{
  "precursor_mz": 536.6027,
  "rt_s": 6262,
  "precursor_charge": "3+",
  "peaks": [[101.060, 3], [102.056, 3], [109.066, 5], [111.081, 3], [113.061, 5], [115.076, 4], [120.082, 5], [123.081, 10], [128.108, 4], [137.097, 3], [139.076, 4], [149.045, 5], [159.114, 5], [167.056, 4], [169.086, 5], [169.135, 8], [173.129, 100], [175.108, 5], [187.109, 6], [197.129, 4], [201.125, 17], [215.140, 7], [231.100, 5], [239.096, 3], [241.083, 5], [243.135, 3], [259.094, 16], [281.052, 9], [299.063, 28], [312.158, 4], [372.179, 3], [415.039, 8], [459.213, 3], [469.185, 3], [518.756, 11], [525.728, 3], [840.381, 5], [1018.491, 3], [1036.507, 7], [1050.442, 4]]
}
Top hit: SLEELPVDIILASVG with an iron(III) ion in place of three protons (+52.911 Da); the site is not settled - 0.40
Explained peaks:
mz,ion
102.056,Imm-E
159.114,int SV-CO
169.135,int PV-CO
173.129,a2
175.108,y2
187.109,int SV
197.129,int PV
201.125,b2
215.140,int LE-CO
231.100,int EE-CO
241.083,int EE-H2O
243.135,int LE
259.094,int EE
312.158,b3-H2O
372.179,int LEE
459.213,b4
840.381,y8
1018.491,y10-H2O
1036.507,y10

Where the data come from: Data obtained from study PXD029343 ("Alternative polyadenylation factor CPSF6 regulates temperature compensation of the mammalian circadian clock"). Organism(s): Homo sapiens. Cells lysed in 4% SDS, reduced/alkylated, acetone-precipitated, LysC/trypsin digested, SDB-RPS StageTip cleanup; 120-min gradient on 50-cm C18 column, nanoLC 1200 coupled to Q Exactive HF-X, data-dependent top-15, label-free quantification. Experimental condition: strain: U-2 OS; material: cells. The enzyme used for digestion was trypsin. Ion dissociation was performed by HCD.